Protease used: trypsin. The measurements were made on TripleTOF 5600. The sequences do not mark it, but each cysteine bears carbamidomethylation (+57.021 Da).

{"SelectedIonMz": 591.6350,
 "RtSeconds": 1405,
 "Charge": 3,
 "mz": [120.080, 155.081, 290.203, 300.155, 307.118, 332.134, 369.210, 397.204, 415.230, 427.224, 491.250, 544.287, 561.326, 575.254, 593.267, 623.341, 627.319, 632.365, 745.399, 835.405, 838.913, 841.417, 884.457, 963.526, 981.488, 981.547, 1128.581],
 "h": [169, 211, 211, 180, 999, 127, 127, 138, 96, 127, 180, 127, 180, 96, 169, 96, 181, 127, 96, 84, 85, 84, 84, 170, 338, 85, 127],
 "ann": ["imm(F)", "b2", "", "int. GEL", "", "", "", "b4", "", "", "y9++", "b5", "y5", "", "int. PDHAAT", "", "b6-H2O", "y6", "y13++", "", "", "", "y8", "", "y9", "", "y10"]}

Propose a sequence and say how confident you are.
PGELFTFPDHAATLEK
Confidence: 0.99
Also possible: none close

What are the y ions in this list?
y5, y6, y8, y9, y10 and y13.

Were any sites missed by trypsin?
None present.

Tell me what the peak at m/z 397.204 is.
You are looking at b4 at m/z 397.204, which corresponds to the first 4 residues (PGEL), charge 1+.

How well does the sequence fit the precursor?
Calculation gives m/z 591.6333, hence an error of +2.9 ppm.